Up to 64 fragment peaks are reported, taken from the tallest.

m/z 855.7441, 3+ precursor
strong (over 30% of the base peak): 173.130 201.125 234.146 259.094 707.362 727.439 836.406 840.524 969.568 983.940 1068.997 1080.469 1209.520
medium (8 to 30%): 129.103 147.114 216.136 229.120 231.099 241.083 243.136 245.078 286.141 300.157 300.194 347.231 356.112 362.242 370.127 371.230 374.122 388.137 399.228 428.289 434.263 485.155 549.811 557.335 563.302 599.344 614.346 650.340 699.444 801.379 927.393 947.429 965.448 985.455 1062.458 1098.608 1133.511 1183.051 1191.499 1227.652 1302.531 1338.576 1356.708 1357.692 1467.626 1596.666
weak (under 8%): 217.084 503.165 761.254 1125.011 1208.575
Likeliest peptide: KSIVEGIIEEEEEDEEGSESISK (0.99)
Matched intensity: 82% | Bonds covered: 19 of 22 | Protein match: Protein phosphatase methylesterase 1 (PPME1, Q9Y570) | Position in protein: 248-270 | Protein's organism: Homo sapiens
Annotation:
  147.114 y1
  234.146 y2
  347.231 y3
  434.263 y4
  563.302 y5
  650.340 y6
  707.362 y7
  836.406 y8
  965.448 y9
  1080.469 y10
  1209.520 y11
  1338.576 y12
  1596.666 y14
  216.136 b2
  428.289 b4
  557.335 b5
  727.439 b7
  840.524 b8
  969.568 b9
  1098.608 b10
  549.811 b10^2+
  1227.652 b11
  1356.708 b12
  129.103 y1-18
  947.429 y9-18
  1062.458 y10-18
  1191.499 y11-18
  699.444 a7
  173.130 internal SI-28
  201.125 internal SI
  217.084 internal SE
  229.120 internal VE
  231.099 internal EE-28
  241.083 internal EE-18
  243.136 internal IE
  245.078 internal ED
  259.094 internal EE
  286.141 internal VEG
  300.157 internal EGI
  300.194 internal SIV
  356.112 internal EED-18
  370.127 internal EEE-18
  374.122 internal EED
  388.137 internal EEE
  399.228 internal IVEG
  503.165 internal EEED

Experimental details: The sample derives from Homo sapiens. Fragmented by HCD.